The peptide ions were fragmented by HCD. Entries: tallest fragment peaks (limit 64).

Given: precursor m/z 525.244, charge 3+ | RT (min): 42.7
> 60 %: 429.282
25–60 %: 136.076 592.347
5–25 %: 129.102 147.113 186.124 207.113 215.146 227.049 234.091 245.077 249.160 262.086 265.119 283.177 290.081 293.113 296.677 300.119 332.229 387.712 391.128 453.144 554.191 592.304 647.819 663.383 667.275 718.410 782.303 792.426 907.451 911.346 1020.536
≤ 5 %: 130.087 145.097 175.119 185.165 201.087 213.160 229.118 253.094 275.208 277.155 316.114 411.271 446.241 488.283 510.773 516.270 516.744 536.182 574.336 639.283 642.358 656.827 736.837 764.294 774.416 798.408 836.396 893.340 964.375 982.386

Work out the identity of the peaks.
y1 +K 147.11; y2 +K 275.21; y3 +G 332.23; y4 +P 429.28; y4^2 215.15; y5 +Y 592.35; y5^2 296.68; y6 +A 663.38; y7 +E 792.43; y8 +D 907.45; y9 +L 1020.54; y9^2 510.77; y10^2 +Y 592.30; y11^2 +E 656.83; y12^2 +C[+57.0215] 736.84; b2 +TC[+57.0215] 262.09; b3 +E 391.13; b4 +Y 554.19; b5 +L 667.28; b6 +D 782.30; b7 +E 911.35; b8 +A 982.39; y1-H2O 129.10; y1-NH3 130.09; y4-H2O 411.27; y7-H2O 774.42; y7-H2O^2 387.71; y11-H2O^2 647.82; b4-H2O 536.18; b6-H2O 764.29; b7-H2O 893.34; b8-H2O 964.38; a2 234.09; a5 639.28; internal-GK 186.12; internal-EA 201.09; internal-LD 229.12; internal-DE 245.08; internal-YL-CO 249.16; internal-EY-CO 265.12; internal-YL 277.16; internal-PGK 283.18; internal-C[+57.0215]E 290.08; internal-EY 293.11; internal-DEA 316.11; internal-YPGK 446.24; internal-C[+57.0215]EY 453.14; imm Y 136.08

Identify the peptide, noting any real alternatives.
TC[+57.0215]EYLDEAYPGKK
Confidence in the match: 99%
Other possibilities: none in contention

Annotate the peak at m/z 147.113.
The ion at m/z 147.113 is y1, corresponding to the last residue (K), charge 1+.

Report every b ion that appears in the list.
b2, b3, b4, b5, b6, b7 and b8.

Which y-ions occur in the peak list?
y1, y2, y3, y4, y5, y6, y7, y8, y9, y10, y11 and y12.

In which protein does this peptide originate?
Glutathione S-transferase omega-1 (GSTO1, P78417), residues 89 to 101.